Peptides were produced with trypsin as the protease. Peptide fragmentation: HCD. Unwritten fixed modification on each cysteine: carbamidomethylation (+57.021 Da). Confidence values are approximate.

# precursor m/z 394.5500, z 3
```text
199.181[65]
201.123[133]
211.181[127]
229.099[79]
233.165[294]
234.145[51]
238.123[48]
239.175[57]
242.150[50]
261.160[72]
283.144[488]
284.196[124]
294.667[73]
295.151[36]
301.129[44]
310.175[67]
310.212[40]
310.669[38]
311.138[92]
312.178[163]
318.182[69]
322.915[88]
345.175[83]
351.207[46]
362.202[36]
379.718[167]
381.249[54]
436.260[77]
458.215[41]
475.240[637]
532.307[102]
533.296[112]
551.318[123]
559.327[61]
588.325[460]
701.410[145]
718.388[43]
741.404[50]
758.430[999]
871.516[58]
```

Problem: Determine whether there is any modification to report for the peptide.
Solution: No, none.

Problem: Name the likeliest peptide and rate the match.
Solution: YFIGLIYHR [probable]

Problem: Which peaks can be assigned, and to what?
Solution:
  233.165 int FI-CO
  238.123 y3 2+
  261.160 int FI
  283.144 a2
  284.196 int IGL
  294.667 y4 2+
  295.151 y2-NH3
  301.129 int YH
  311.138 b2
  312.178 y2
  318.182 int FIG
  351.207 y5 2+
  379.718 y6 2+
  436.260 y7 2+
  458.215 y3-NH3
  475.240 y3
  588.325 y4
  701.410 y5
  741.404 y6-NH3
  758.430 y6
  871.516 y7

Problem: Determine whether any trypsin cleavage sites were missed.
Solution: No site was missed.

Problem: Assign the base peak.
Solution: m/z 758.430 = y6; the last 6 residues (GLIYHR), charge 1+.

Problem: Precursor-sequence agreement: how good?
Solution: Theoretical m/z 394.5537; mass error -9.4 ppm.